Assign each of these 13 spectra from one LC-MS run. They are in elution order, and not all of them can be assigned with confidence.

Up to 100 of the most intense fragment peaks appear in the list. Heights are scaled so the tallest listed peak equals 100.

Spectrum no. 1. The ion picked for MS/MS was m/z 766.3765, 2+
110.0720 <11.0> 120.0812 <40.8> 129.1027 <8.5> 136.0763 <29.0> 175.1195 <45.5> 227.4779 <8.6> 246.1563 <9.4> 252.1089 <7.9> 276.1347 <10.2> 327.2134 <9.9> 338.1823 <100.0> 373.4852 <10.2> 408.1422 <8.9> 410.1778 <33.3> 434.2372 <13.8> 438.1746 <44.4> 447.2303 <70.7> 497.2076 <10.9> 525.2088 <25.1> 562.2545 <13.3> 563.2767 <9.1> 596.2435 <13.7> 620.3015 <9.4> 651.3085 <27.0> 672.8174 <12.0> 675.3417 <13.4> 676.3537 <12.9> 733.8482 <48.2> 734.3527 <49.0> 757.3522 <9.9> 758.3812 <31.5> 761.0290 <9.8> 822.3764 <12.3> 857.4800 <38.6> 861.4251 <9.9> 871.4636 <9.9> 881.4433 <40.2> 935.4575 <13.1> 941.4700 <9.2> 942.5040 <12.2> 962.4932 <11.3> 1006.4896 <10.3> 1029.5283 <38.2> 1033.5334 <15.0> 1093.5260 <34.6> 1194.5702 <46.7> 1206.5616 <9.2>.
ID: GLRPAEAADTPDYR (prob. 0.90)
Fragment ions: 136.0763 immonium Y | 175.1195 y1 | 327.2134 b3 | 338.1823 y2 | 651.3085 y5 | 672.8174 y12-NH3(2+) | 881.4433 b9 | 1194.5702 b12

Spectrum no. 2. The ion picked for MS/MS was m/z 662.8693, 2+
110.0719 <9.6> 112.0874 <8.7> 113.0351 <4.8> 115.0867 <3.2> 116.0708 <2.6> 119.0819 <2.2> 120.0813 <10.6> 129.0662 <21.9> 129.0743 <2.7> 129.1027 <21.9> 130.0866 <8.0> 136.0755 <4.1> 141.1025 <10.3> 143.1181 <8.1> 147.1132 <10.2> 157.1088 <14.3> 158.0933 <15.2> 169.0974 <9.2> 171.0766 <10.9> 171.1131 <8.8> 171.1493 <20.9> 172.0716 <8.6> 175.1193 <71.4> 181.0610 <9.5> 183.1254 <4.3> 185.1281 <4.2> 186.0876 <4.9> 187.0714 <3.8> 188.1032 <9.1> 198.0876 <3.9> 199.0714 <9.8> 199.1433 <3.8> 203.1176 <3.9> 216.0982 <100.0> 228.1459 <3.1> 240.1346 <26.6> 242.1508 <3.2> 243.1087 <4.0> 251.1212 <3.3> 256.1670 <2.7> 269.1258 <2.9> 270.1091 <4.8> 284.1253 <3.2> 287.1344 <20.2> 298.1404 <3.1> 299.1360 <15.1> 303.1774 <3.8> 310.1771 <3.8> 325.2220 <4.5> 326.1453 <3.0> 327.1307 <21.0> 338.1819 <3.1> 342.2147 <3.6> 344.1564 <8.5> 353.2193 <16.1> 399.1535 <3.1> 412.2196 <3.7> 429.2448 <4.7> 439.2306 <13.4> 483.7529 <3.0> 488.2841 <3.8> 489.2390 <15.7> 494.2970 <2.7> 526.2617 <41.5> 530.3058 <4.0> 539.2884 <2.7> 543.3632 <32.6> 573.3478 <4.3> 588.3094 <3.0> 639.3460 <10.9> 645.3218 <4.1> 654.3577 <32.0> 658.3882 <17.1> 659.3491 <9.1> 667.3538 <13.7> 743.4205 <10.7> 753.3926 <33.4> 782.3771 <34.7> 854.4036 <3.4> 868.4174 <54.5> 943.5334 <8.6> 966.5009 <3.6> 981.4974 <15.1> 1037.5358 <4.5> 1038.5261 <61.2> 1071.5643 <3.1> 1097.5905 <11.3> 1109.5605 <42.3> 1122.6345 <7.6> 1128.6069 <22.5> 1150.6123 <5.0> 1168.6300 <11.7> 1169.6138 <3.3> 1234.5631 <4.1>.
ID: RAPVQDDIAALR (prob. 0.99)
Fragment ions: 112.0874 immonium R-NH3 | 157.1088 y1-H2O | 158.0933 y1-NH3 | 175.1193 y1 | 228.1459 b2 | 256.1670 internal-IAA | 342.2147 y3-NH3 | 439.2306 b8-H2O(2+) | 483.7529 b9(2+) | 543.3632 y5 | 654.3577 precursor-NH3(2+) | 658.3882 y6 | 667.3538 b6 | 782.3771 b7 | 966.5009 b9 | 1037.5358 b10 | 1097.5905 y10 | 1150.6123 b11 | 1168.6300 y11
Further peaks fit a co-eluting peptide: TNAGLDNISTYR (2+), giving 216.0982 b2 | 287.1344 b3 | 338.1819 y2 | 344.1564 b4 | 526.2617 y4 | 639.3460 y5 | 753.3926 y6 | 868.4174 y7 | 981.4974 y8 | 1038.5261 y9 | 1109.5605 y10

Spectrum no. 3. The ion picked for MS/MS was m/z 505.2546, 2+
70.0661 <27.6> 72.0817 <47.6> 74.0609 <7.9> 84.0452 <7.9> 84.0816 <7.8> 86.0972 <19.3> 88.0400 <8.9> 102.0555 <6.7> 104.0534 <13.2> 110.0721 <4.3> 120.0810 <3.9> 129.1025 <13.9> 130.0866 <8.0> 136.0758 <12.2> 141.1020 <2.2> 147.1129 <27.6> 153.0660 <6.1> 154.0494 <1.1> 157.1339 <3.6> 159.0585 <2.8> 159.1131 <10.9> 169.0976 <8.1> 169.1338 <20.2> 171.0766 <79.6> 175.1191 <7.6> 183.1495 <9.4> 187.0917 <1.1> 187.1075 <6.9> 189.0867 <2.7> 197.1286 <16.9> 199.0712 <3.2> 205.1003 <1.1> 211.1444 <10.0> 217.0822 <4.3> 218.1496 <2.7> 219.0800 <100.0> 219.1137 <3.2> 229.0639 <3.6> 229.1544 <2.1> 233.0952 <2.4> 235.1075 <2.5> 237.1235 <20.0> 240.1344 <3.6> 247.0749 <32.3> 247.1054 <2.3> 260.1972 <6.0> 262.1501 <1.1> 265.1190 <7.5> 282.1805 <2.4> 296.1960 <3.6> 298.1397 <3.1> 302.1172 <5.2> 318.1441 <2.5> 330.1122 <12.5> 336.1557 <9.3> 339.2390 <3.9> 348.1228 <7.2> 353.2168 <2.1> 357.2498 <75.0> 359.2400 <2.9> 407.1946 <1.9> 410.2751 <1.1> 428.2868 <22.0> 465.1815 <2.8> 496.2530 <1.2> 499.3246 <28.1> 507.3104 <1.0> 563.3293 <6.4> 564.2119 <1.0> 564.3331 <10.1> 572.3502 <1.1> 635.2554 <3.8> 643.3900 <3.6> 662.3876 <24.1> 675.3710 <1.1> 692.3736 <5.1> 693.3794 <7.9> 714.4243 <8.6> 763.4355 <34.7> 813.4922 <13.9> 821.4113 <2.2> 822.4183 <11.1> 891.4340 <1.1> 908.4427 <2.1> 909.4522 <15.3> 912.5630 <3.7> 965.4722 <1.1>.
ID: DMTYAAPLK (prob. 0.99)
Fragment ions: 70.0661 immonium P | 74.0609 immonium T | 84.0816 immonium K-NH3 | 86.0972 immonium L/I | 88.0400 a1 | 104.0534 immonium M | 129.1025 y1-H2O | 130.0866 y1-NH3 | 136.0758 immonium Y | 141.1020 internal-AP-CO | 147.1129 y1 | 169.0976 internal-AP | 183.1495 internal-PL-CO | 205.1003 internal-MT-CO | 211.1444 internal-PL | 219.0800 a2 | 229.0639 b2-H2O | 233.0952 internal-MT | 235.1075 internal-YA | 237.1235 internal-TY-CO | 240.1344 internal-AAP | 247.0749 b2 | 260.1972 y2 | 265.1190 internal-TY | 282.1805 internal-APL | 318.1441 internal-TYA-H2O | 330.1122 b3-H2O | 336.1557 internal-TYA | 339.2390 y3-H2O | 348.1228 b3 | 353.2168 internal-AAPL | 357.2498 y3 | 407.1946 internal-TYAA | 410.2751 y4-H2O | 428.2868 y4 | 496.2530 precursor-H2O(2+) | 499.3246 y5 | 564.2119 b5-H2O | 635.2554 b6-H2O | 662.3876 y6 | 763.4355 y7

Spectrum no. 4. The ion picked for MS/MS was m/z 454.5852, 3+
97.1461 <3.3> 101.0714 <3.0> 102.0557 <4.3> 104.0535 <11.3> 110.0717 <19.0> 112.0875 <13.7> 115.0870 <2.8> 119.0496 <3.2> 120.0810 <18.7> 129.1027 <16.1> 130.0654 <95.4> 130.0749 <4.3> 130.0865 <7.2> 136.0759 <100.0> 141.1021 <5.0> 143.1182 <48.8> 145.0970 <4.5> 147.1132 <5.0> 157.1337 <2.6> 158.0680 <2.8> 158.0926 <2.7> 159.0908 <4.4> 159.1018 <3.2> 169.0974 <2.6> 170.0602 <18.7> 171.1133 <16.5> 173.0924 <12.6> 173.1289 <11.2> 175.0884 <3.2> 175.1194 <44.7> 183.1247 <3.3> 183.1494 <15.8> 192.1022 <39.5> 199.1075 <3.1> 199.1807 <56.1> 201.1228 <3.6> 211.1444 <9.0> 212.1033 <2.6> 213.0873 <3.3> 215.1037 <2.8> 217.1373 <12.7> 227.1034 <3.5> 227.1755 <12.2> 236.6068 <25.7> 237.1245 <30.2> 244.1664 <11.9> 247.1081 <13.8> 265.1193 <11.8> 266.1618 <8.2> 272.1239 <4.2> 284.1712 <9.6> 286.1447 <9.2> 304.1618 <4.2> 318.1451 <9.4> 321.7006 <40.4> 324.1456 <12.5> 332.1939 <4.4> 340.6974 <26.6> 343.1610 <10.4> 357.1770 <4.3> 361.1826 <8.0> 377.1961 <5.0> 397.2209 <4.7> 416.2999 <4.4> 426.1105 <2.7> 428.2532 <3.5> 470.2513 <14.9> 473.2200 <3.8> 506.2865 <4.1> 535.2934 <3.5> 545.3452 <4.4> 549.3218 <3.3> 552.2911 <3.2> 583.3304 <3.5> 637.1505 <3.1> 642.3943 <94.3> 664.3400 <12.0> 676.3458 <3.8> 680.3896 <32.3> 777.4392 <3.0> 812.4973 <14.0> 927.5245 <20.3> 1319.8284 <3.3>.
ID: YTAVDGIPELKR (prob. 0.99)
Fragment ions: 102.0557 immonium E | 112.0875 immonium R-NH3 | 136.0759 immonium Y | 158.0926 y1-NH3 | 175.1194 y1 | 237.1245 a2 | 247.1081 b2-H2O | 265.1193 b2 | 272.1239 internal-VDG | 318.1451 b3-H2O | 321.7006 y5(2+) | 343.1610 internal-AVDG | 416.2999 y3 | 545.3452 y4 | 549.3218 y10(2+) | 642.3943 y5 | 812.4973 y7 | 927.5245 y8

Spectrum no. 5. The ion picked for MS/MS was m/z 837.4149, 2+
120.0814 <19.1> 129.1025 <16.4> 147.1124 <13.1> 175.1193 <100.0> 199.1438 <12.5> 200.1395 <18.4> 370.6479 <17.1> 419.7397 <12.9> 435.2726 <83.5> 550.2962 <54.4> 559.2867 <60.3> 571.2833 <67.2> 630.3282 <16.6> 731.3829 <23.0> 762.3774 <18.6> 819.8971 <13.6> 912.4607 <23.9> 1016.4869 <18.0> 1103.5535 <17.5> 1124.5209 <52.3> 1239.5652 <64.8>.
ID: GLREDQVNPDDFIR (prob. 0.90)
Fragment ions: 120.0814 immonium F | 175.1193 y1 | 435.2726 y3 | 550.2962 y4 | 571.2833 b5 | 762.3774 y6 | 912.4607 b8 | 1103.5535 y9 | 1124.5209 b10 | 1239.5652 b11

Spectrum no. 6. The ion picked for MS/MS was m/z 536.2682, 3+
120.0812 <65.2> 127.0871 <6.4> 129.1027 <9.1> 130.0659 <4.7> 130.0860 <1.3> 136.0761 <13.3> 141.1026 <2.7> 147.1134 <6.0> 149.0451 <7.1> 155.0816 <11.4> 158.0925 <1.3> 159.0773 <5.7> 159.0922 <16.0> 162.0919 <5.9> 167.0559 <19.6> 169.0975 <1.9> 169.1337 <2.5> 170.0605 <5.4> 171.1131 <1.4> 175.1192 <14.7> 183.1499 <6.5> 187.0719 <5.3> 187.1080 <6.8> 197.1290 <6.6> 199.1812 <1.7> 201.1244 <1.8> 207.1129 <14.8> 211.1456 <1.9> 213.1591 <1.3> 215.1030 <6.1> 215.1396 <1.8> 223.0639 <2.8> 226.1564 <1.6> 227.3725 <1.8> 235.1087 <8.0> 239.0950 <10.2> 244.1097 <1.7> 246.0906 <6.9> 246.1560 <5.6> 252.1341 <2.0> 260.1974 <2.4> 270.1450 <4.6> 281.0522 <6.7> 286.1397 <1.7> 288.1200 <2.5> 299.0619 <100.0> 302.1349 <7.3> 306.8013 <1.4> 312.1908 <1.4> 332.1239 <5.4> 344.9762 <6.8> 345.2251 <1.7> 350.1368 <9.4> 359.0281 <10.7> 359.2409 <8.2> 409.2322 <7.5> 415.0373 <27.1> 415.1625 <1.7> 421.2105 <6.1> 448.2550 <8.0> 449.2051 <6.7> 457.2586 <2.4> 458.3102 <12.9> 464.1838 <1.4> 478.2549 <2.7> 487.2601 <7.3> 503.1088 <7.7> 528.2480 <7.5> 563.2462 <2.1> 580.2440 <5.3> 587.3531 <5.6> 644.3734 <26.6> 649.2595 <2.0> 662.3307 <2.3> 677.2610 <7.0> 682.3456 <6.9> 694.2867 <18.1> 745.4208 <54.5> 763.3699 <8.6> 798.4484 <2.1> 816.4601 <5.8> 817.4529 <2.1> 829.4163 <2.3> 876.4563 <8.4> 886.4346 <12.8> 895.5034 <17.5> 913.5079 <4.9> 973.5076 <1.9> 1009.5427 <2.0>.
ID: FSDVMNPATGEVIAR (prob. 0.99)
Fragment ions: 120.0812 immonium F | 141.1026 internal-PA-CO | 158.0925 y1-NH3 | 159.0773 internal-TG | 169.0975 internal-PA | 175.1192 y1 | 187.0719 internal-GE | 187.1080 internal-DV-CO | 207.1129 a2 | 213.1591 internal-VI | 215.1030 internal-DV | 235.1087 b2 | 246.0906 internal-MN | 246.1560 y2 | 252.1341 internal-PAT-H2O | 270.1450 internal-PAT | 286.1397 internal-GEV | 288.1200 internal-TGE | 302.1349 internal-SDV | 332.1239 b3-H2O | 350.1368 b3 | 359.2409 y3 | 421.2105 a4 | 448.2550 y9-H2O(2+) | 449.2051 b4 | 457.2586 y9(2+) | 458.3102 y4 | 580.2440 b5 | 587.3531 y5 | 644.3734 y6 | 677.2610 b6-NH3 | 694.2867 b6 | 745.4208 y7 | 798.4484 y8-H2O | 816.4601 y8 | 895.5034 y9-H2O | 913.5079 y9 | 1009.5427 y10-H2O
Further peaks fit a co-eluting peptide: WGFC(+57.02)LPHR (2+), giving 244.1097 b2 | 409.2322 y3 | 682.3456 y5 | 829.4163 y6 | 886.4346 y7

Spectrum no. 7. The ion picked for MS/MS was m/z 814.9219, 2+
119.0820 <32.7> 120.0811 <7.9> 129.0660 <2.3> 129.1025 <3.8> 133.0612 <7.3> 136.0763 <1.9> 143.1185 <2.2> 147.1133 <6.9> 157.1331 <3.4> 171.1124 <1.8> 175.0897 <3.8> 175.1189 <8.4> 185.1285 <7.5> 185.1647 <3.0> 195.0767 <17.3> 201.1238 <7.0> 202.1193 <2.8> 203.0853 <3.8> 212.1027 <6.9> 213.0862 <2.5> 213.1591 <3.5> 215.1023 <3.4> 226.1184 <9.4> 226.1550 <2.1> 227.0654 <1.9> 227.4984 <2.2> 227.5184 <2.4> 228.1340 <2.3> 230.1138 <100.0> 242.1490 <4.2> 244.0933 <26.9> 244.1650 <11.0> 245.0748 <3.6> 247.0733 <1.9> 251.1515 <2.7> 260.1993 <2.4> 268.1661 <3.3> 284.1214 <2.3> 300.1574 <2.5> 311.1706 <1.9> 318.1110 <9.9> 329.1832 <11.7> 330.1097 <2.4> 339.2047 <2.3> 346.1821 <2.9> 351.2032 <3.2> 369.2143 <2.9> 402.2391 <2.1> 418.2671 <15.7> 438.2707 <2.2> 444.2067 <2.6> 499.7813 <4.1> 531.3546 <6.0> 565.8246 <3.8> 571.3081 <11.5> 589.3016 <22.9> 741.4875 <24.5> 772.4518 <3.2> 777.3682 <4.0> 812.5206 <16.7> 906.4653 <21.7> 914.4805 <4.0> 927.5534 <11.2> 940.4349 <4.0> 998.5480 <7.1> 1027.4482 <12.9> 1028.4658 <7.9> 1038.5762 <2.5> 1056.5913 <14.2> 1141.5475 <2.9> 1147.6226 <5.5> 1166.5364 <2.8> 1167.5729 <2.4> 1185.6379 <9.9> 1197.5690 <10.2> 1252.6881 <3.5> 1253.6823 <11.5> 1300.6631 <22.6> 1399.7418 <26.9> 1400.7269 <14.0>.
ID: TQVDEEDAPLLSALK (prob. 0.99)
Fragment ions: 129.1025 y1-H2O | 147.1133 y1 | 157.1331 internal-AL-CO | 185.1285 internal-AL | 201.1238 internal-LS | 202.1193 a2 | 212.1027 b2-H2O | 213.0862 b2-NH3 | 215.1023 internal-VD | 227.0654 internal-DE-H2O | 228.1340 internal-QV | 230.1138 b2 | 245.0748 internal-DE | 260.1993 y2 | 311.1706 b3-H2O | 329.1832 b3 | 418.2671 y4 | 444.2067 b4 | 531.3546 y5 | 741.4875 y7 | 812.5206 y8 | 927.5534 y9 | 1038.5762 y10-H2O | 1056.5913 y10 | 1185.6379 y11 | 1300.6631 y12 | 1399.7418 y13

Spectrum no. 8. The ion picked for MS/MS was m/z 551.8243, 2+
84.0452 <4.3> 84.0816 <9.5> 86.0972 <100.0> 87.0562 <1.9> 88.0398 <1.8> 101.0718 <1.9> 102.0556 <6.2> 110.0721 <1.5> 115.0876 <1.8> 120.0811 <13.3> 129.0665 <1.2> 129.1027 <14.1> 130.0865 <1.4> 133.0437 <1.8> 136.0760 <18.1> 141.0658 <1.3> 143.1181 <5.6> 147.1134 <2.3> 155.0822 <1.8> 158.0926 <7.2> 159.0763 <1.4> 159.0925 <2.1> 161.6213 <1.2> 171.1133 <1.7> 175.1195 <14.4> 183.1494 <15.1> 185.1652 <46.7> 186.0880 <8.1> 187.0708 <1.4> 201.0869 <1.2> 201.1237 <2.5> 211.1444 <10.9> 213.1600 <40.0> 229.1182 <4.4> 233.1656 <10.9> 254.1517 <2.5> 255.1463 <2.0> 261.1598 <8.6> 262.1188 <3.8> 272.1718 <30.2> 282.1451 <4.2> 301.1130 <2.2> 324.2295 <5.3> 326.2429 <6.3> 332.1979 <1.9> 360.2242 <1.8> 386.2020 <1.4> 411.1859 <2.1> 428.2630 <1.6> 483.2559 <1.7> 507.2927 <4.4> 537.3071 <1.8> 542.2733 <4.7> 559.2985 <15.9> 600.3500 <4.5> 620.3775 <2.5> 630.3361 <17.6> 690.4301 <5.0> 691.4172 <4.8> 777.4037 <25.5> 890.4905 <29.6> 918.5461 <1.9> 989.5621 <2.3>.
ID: IVLFAPTWR (prob. 0.99)
Fragment ions: 86.0972 immonium L/I | 120.0811 immonium F | 158.0926 y1-NH3 | 159.0925 immonium W | 175.1195 y1 | 185.1652 a2 | 213.1600 b2 | 233.1656 internal-LF-CO | 261.1598 internal-LF | 326.2429 b3 | 332.1979 internal-LFA | 542.2733 y4-NH3 | 559.2985 y4 | 630.3361 y5 | 777.4037 y6 | 890.4905 y7 | 989.5621 y8

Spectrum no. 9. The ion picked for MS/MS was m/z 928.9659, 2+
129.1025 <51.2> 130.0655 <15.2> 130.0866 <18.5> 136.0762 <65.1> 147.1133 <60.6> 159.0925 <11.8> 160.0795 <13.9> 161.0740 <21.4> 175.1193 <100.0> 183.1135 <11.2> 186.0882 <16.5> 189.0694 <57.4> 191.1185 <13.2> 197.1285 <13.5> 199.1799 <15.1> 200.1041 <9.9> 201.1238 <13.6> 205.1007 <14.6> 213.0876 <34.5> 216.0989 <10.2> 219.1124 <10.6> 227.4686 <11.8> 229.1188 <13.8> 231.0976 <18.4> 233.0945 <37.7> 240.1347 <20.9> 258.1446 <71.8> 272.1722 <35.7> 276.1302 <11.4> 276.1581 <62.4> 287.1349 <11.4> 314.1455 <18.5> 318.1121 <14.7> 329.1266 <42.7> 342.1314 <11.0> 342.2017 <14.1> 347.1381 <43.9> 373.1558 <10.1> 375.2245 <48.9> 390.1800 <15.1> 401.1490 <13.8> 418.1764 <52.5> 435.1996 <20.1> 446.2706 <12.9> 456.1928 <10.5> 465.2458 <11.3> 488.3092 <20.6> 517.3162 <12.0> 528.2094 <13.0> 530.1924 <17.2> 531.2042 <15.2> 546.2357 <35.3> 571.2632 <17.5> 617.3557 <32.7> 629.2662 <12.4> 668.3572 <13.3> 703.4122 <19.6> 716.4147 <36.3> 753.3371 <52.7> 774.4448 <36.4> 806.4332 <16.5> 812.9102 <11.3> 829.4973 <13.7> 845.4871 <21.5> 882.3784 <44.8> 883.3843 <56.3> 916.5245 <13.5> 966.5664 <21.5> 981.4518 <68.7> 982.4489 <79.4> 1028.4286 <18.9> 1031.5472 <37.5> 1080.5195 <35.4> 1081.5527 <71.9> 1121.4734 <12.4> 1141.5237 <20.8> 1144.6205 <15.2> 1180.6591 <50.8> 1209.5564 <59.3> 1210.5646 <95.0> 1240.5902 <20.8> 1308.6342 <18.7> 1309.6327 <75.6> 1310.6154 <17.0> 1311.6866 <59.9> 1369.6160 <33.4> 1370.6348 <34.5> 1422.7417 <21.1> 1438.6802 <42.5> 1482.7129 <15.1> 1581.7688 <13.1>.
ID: MTNAQMVDHIVELVEK (prob. 0.99)
Fragment ions: 129.1025 y1-H2O | 130.0866 y1-NH3 | 147.1133 y1 | 205.1007 a2 | 233.0945 b2 | 258.1446 y2-H2O | 276.1581 y2 | 287.1349 internal-TNA | 314.1455 internal-NAQ | 329.1266 b3-H2O | 342.2017 internal-IVE | 347.1381 b3 | 375.2245 y3 | 390.1800 a4 | 401.1490 b4-NH3 | 418.1764 b4 | 465.2458 internal-VDHI | 488.3092 y4 | 546.2357 b5 | 571.2632 b10(2+) | 617.3557 y5 | 716.4147 y6 | 812.9102 y14(2+) | 829.4973 y7 | 966.5664 y8 | 1028.4286 b9 | 1141.5237 b10 | 1180.6591 y10 | 1240.5902 b11 | 1311.6866 y11 | 1369.6160 b12 | 1422.7417 y12-NH3 | 1482.7129 b13 | 1581.7688 b14
Further peaks fit a co-eluting peptide: GMETEVEVVEGMQFDR (2+), giving 175.1193 y1 | 189.0694 b2 | 318.1121 b3 | 753.3371 y6 | 882.3784 y7 | 981.4518 y8 | 1080.5195 y9 | 1209.5564 y10 | 1308.6342 y11

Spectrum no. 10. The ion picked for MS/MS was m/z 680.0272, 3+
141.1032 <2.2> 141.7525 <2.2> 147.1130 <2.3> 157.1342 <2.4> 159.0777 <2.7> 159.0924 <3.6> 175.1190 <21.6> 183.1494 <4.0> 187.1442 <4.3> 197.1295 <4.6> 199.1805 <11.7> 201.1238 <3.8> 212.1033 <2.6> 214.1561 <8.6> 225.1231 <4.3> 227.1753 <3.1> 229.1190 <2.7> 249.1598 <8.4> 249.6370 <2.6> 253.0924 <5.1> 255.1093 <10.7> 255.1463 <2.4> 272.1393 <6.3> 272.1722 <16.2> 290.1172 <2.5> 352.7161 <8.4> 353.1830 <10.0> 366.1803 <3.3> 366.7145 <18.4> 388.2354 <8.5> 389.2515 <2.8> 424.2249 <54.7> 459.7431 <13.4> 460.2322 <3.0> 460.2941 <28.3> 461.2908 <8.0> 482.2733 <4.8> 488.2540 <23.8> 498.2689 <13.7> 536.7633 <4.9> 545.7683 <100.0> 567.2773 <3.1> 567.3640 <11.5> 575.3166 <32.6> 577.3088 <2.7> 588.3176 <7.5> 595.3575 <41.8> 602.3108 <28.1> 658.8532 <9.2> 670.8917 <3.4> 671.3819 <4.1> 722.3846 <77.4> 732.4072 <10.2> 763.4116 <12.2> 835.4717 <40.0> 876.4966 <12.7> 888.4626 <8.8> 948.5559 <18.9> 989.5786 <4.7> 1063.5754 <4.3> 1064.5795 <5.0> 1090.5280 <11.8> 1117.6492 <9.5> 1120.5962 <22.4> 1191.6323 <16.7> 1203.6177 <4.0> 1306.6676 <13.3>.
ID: DRPILHDAGDLLFDALTR (prob. 0.99)
Fragment ions: 175.1190 y1 | 199.1805 internal-IL-CO | 201.1238 internal-DL-CO | 227.1753 internal-IL | 229.1190 internal-DL | 253.0924 internal-HD | 255.1093 b2-NH3 | 272.1393 b2 | 353.1830 y6-NH3(2+) | 366.1803 internal-LHD | 366.7145 b6(2+) | 389.2515 y3 | 424.2249 b7(2+) | 459.7431 b8(2+) | 460.2941 y4 | 461.2908 internal-PILH | 482.2733 b4 | 488.2540 b9(2+) | 536.7633 b10-H2O(2+) | 545.7683 b10(2+) | 567.3640 a5 | 575.3166 y5 | 595.3575 b5 | 602.3108 b11(2+) | 658.8532 b12(2+) | 722.3846 y6 | 732.4072 b6 | 835.4717 y7 | 948.5559 y8 | 1063.5754 y9 | 1064.5795 y9+i | 1090.5280 b10 | 1120.5962 y10 | 1191.6323 y11 | 1203.6177 b11 | 1306.6676 y12

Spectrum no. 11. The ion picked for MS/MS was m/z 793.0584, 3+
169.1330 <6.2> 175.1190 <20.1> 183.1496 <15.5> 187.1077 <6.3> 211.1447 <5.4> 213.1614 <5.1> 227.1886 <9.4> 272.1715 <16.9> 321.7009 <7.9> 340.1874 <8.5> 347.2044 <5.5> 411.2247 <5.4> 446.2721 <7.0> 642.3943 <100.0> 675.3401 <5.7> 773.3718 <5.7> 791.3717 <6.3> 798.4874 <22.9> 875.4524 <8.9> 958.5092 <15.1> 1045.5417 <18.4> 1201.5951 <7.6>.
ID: WEGFGLTPLEAMSC(+57.02)GVPVVATR (prob. 0.90)
Fragment ions: 175.1190 y1 | 183.1496 internal-PL-CO | 211.1447 internal-PL | 321.7009 y6(2+) | 340.1874 internal-PLE | 347.2044 y3 | 411.2247 internal-PLEA | 446.2721 y4 | 642.3943 y6 | 791.3717 b7 | 798.4874 y8 | 958.5092 y9 | 1045.5417 y10 | 1201.5951 b11

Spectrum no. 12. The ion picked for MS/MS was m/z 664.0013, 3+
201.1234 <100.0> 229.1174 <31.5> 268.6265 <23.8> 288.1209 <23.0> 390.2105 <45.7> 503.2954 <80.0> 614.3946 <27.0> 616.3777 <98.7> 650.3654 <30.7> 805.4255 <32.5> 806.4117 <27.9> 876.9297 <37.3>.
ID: DLSANDVEAAM(+15.99)QIILGSAR (prob. 0.60)
Fragment ions: 201.1234 a2 | 229.1174 b2 | 390.2105 y4 | 503.2954 y5 | 616.3777 y6

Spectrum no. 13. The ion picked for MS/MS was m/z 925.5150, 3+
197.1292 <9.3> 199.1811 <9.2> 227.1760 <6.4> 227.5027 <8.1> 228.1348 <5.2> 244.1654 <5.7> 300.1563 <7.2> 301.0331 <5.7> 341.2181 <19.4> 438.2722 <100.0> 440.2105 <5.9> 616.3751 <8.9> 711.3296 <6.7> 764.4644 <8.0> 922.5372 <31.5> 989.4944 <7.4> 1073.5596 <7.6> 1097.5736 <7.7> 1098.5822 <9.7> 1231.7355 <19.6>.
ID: LIAAEGADTIAAFIGEPVLGTGGIVPPPK (prob. 0.90)
Fragment ions: 197.1292 internal-PV | 199.1811 a2 | 227.1760 b2 | 228.1348 internal-GGI | 244.1654 y2 | 300.1563 internal-IGE | 341.2181 y3 | 438.2722 y4 | 616.3751 y13(2+) | 764.4644 y8 | 922.5372 y10 | 1097.5736 b12 | 1098.5822 b12+i | 1231.7355 y13

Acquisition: The sample material stems from Paracoccus denitrificans PD1222. Sample details: strain: PD1222; material: cells; time: mid-exponential phase; extract: SDS lysate, tryptic peptides (SP3). The sample was digested using trypsin. Spectra were acquired on Q Exactive.